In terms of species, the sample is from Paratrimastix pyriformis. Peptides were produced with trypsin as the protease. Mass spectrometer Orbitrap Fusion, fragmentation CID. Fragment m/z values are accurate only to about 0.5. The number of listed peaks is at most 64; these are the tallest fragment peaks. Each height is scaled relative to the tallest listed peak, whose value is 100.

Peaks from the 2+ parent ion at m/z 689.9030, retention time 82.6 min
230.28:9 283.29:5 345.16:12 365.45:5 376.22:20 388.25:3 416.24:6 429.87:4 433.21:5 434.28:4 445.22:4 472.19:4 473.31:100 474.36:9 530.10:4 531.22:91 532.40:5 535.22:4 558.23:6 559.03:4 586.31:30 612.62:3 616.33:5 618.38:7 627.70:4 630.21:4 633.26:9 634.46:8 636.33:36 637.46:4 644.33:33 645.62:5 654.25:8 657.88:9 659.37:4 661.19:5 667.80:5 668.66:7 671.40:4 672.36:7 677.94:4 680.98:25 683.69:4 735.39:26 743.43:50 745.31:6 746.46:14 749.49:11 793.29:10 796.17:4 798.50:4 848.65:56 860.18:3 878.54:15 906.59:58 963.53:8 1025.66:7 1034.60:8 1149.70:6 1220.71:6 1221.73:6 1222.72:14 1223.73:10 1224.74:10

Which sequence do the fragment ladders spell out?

Precursor m/z = 689.9030, charge = 2+, neutral mass = 1377.791 Da.

The y series is read from the C-terminus and starts from water plus a proton (19.018):
y1 376.22: +357.20 = K(+229.16)
y2 473.31: +97.09 = P
y3 636.33: +163.02 = Y
y4 735.39: +99.06 = V
y5 848.65: +113.26 = L/I
y6 963.53: +114.88 = D
y7 1034.60: +71.07 = A
MH+ - last y ion: 344.20 = D with the terminal +229.16

b series, read from the N-terminus, starting from a proton (1.007):
b1 345.16: +344.15 = D with the terminal +229.16
b2 416.24: +71.08 = A
b3 531.22: +114.98 = D
b4 644.33: +113.11 = L/I
b5 743.43: +99.10 = V
b6 906.59: +163.16 = Y
Last b ion to MH+ minus water: 454.20 = a gap that fits K(+229.16) + P (order open)

The peptide in the match is [+229.1629]-DADIVYPK[+229.1629], at 1377.791 Da by calculation. The mass differences alone cannot distinguish L from I.

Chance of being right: 0.99
Annotation:
376.22  y1
473.31  y2
636.33  y3
735.39  y4
848.65  y5
963.53  y6
1034.60  y7
345.16  b1
416.24  b2
531.22  b3
644.33  b4
743.43  b5
906.59  b6
618.38  y3-H2O
388.25  a2
616.33  a4
680.98  p-H2O^2+
474.36  y2 13C
532.40  b3 13C
637.46  y3 13C